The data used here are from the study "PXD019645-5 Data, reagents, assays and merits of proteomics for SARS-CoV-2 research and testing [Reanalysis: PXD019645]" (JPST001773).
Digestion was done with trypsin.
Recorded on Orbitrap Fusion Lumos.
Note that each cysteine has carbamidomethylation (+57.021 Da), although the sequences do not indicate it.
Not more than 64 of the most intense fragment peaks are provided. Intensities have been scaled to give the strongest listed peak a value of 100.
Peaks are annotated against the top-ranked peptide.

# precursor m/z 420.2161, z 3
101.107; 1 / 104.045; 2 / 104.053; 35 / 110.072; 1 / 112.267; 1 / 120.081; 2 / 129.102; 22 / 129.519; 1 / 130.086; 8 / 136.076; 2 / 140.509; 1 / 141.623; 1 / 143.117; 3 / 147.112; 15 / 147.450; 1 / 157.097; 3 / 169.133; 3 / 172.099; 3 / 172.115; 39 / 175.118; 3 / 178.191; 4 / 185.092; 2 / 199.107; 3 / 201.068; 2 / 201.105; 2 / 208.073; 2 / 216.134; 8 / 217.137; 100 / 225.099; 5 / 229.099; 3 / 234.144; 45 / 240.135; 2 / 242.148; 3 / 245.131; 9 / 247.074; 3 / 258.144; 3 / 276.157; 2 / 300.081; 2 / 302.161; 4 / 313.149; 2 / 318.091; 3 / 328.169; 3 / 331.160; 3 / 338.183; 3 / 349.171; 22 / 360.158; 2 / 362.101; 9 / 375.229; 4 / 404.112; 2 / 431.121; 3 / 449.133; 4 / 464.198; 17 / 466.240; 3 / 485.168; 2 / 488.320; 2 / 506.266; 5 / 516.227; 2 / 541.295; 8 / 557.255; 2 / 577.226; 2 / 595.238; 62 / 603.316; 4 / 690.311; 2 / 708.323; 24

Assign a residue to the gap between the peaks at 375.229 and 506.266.
They sit 131.037 apart, and that matches methionine (M) (residue mass 131.040).

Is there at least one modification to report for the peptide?
No, there is none to report.

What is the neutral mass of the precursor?
The calculation (m/z − 1.00728) × 3 returns 1257.626 Da.

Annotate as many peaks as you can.
101.107 -> imm K, 104.053 -> imm M, 129.102 -> y1-H2O, 130.086 -> y1-NH3, 147.112 -> y1, 157.097 -> a2, 185.092 -> b2, 258.144 -> y2-H2O, 276.157 -> y2, 302.161 -> y5++, 375.229 -> y3, 506.266 -> y4, 557.255 -> b5, 603.316 -> y5

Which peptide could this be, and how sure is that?
SPEKDVPMVEK (confidence 99%)